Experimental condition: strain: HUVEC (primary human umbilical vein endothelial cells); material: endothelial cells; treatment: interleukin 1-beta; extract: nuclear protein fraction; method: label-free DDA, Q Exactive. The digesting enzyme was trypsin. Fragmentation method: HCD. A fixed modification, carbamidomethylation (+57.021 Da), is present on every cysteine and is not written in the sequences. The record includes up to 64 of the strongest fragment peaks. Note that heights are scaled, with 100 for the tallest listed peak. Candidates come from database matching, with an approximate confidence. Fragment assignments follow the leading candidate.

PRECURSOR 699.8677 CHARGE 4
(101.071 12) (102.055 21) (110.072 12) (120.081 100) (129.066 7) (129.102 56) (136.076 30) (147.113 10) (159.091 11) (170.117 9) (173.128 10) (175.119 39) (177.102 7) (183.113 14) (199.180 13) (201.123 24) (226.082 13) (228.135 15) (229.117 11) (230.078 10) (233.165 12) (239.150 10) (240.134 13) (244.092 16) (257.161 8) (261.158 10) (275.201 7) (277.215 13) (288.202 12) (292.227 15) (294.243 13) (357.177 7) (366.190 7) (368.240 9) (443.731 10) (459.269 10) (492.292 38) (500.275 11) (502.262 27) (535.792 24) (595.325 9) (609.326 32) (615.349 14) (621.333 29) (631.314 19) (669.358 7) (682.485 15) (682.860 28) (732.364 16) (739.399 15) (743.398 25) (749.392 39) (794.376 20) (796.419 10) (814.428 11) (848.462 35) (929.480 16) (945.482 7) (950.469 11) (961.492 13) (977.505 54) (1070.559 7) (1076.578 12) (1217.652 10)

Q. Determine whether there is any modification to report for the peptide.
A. No, there is none to report.

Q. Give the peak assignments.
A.
101.071: immonium Q
102.055: immonium E
110.072: immonium H
120.081: b2-H2O²⁺
175.119: y1
201.123: int. EV-CO
226.082: int. NE-H2O
228.135: int. LN
229.117: int. EV
233.165: int. FL-CO
239.150: b2-H2O
240.134: b2-NH3
244.092: int. NE
257.161: b2
261.158: int. FL
288.202: y2
357.177: int. LNE
443.731: b7²⁺
492.292: y4
500.275: b8²⁺
535.792: b9²⁺
609.326: b10²⁺
621.333: y5
682.860: b11²⁺
732.364: y6-NH3
749.392: y6
796.419: b13²⁺
848.462: y7
977.505: y8
1076.578: y9
1217.652: b10

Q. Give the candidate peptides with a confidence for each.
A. KQPFTHFLAFFLNEVEVQEGFLR
Conf.: confident
Lower-ranked matches: none close

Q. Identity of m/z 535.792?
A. For m/z 535.792, the assignment is b9²⁺: the first 9 residues (KQPFTHFLA), charge 2+.

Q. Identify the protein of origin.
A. Activating signal cointegrator 1 complex subunit 1 (ASCC1, Q8N9N2), residues 158 to 180.

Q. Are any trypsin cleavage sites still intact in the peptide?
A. 1, on the C-terminal side of K1.